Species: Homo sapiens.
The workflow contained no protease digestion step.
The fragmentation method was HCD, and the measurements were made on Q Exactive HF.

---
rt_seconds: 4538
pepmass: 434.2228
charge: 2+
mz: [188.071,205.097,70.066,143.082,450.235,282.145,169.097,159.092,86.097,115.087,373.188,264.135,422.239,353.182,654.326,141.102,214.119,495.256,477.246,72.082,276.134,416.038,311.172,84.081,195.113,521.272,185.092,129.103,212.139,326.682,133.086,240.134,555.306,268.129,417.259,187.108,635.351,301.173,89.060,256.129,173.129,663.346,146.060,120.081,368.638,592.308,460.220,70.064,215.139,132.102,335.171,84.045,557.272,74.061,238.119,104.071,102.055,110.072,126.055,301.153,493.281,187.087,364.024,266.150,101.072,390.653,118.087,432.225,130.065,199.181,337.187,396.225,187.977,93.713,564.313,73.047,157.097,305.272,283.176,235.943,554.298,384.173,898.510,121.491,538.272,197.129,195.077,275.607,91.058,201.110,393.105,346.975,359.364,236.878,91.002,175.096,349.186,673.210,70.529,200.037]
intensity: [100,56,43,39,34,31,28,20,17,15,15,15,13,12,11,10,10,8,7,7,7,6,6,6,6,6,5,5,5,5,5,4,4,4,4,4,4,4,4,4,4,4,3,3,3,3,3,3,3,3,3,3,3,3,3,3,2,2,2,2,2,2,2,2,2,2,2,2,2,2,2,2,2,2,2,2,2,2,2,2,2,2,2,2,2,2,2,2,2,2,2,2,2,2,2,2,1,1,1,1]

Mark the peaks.
205.097,y1
70.066,imm P
143.082,b2
450.235,internal PPSPA
282.145,internal PPS
159.092,imm W
115.087,a2
373.188,y3
264.135,internal PPS-H2O
353.182,internal APPS
654.326,y6
214.119,b3
495.256,b6
477.246,b6-H2O
276.134,y2
311.172,b4
240.134,internal AAP
635.351,a8
256.129,internal SPA
663.346,b8
592.308,b7
460.220,y4
557.272,y5
238.119,internal SPA-H2O
187.087,y1-H2O
266.150,internal APP
337.187,internal AAPP
564.313,a7
283.176,a4

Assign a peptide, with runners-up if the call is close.
AAAPPSPAW
Posterior probability: 0.99

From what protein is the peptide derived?
Krueppel-like factor 13 (KLF13, Q9Y2Y9), residues 114 to 122.